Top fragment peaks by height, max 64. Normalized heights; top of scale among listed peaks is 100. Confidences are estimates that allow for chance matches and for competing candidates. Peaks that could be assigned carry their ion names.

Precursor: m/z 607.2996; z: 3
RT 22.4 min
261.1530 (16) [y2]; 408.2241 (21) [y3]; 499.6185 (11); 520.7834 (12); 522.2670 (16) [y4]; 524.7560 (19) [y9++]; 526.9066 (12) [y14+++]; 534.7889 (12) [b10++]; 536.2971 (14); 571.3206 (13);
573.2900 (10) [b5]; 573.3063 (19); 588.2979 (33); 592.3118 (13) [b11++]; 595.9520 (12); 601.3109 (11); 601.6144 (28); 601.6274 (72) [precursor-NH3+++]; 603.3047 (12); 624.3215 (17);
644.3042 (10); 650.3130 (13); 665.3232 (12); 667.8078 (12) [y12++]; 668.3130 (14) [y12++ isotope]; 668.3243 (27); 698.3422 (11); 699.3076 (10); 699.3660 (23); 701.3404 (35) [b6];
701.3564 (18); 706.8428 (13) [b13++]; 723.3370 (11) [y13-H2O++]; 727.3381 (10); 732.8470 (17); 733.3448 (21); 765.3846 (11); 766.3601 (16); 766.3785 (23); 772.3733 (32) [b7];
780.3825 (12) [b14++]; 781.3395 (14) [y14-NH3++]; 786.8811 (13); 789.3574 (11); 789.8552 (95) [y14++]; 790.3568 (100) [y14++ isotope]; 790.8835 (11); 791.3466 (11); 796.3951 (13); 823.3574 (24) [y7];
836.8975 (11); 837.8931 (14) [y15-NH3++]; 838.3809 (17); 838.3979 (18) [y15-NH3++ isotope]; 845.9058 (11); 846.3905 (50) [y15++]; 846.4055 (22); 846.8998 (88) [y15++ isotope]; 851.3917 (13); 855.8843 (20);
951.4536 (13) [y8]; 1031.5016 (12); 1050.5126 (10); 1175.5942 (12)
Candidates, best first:
  KLN(deam)ESQAPKADN(deam)NFNK, weak
  KLNESQ(deam)APKADN(deam)NFNK, very weak
  KLN(deam)ESQAPKADNN(deam)FNK, very weak
Precursor neutral mass: 1818.877 Da

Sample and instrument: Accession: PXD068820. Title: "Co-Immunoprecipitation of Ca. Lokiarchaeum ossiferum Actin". The specimen is from Candidatus Lokiarchaeum ossiferum. Protein digestion was performed with trypsin. The instrument was timsTOF HT.